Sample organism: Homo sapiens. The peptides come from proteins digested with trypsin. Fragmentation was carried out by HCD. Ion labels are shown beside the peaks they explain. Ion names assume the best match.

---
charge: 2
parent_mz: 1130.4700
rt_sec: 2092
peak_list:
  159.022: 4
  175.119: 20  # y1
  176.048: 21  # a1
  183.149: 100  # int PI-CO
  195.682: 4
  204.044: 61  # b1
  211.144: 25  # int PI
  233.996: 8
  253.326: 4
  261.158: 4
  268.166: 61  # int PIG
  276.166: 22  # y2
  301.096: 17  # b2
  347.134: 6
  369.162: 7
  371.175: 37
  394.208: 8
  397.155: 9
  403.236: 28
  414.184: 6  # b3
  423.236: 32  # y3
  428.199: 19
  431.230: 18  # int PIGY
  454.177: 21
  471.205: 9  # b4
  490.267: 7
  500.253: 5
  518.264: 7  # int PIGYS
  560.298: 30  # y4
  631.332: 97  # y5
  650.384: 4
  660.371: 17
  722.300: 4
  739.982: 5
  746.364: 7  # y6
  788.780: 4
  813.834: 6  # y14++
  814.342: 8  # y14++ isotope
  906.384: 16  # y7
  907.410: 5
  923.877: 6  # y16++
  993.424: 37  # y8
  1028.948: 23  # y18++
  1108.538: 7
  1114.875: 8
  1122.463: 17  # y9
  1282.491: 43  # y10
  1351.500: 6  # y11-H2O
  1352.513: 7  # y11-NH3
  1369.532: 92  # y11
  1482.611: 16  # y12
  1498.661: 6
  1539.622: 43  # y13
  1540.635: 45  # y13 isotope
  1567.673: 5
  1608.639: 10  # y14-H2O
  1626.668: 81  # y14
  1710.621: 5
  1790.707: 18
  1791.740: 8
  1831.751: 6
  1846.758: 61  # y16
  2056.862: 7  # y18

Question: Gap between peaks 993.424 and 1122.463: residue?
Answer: The two peaks differ by 129.039; this matches glutamate (E), residue mass 129.043.

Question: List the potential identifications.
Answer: [Carbamyl]-C[Carbamidomethyl]PIGYSGLSC[Carbamidomethyl]ESC[Carbamidomethyl]DAHFTR
Confidence in the match: 0.99

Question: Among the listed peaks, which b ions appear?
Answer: b1, b2, b3 and b4.

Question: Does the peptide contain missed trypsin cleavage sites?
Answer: No site was missed.

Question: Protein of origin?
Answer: Basement membrane-specific heparan sulfate proteoglycan core protein (HSPG2, P98160), residues 733 to 751.

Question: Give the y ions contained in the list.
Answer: y1, y2, y3, y4, y5, y6, y7, y8, y9, y10, y11, y12, y13, y14, y16 and y18.